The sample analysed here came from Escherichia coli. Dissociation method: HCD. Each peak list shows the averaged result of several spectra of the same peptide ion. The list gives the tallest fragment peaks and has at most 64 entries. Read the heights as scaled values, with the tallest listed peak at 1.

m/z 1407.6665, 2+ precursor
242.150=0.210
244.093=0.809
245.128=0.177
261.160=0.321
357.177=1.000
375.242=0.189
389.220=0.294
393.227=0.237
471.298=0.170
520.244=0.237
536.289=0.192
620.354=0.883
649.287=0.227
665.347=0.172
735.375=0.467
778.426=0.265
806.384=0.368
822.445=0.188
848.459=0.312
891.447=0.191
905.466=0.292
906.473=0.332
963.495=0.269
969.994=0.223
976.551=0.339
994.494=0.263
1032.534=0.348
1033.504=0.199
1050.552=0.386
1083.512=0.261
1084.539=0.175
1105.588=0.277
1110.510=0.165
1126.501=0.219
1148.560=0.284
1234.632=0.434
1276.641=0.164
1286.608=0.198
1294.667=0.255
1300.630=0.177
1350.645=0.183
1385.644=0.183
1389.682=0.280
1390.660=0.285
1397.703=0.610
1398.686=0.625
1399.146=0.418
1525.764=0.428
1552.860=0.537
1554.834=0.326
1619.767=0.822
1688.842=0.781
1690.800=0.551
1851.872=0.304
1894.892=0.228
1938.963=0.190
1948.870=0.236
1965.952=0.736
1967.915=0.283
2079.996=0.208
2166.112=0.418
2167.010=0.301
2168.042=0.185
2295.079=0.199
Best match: NELYESINYYQYEEKLDNLFAR
Confidence in the match: almost certain
Peak assignments: 393.23 y3, 620.35 y5, 735.38 y6, 848.46 y7, 976.55 y8, 1105.59 y9, 1234.63 y10, 1397.70 y11, 1525.76 y12, 1688.84 y13, 1851.87 y14, 1965.95 y15, 2166.11 y17, 1083.51 y17++, 2295.08 y18, 1350.65 y21++, 244.09 b2, 357.18 b3, 520.24 b4, 649.29 b5, 1126.50 b9, 2080.00 b16, 1948.87 b15-H2O, 1398.69 precursor-H2O++, 1399.15 precursor-NH3++, 261.16 internal-LF